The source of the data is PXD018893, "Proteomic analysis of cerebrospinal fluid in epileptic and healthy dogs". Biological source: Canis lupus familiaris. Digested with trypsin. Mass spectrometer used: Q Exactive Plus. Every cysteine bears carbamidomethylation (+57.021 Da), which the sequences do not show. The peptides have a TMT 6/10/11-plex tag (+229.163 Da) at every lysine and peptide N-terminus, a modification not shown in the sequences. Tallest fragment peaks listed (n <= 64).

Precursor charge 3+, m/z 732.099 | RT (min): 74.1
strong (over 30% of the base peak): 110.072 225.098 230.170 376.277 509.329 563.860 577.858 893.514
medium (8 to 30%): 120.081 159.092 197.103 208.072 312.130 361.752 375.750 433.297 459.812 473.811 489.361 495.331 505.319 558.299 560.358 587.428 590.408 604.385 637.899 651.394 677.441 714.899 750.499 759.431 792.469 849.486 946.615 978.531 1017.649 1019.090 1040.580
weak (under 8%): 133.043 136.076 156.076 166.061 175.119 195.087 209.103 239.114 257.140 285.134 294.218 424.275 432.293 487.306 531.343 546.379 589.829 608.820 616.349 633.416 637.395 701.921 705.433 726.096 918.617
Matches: {"KYPVAHFTDSTLK": "very strong"}
Chemical formula: C94[13C]12H167N20[15N]3O26
Intensity explained: 62%
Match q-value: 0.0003
Protein match: Serpin family G member 1 (SERPING1, A0A8P0NZC4)
Location: 457-469
Order not shown by the fragments: none
What each peak is:
110.072: immonium H
120.081: immonium F
136.076: immonium Y
209.103: int(AH)
230.170: tag ion
257.140: int(HF-CO)
285.134: int(HF)
294.218: b1(2+)
375.750: b2(2+)
376.277: y1
424.275: b3(2+)
473.811: b4(2+)
489.361: y2
509.329: b5(2+)
577.858: b6(2+)
587.428: b1
590.408: y3
651.394: b7(2+)
677.441: y4
701.921: b8(2+)
726.096: precursor-H2O(3+)
750.499: b2
759.431: b9(2+)
792.469: y5
893.514: y6
918.617: a4
946.615: b4
1017.649: b5
1040.580: y7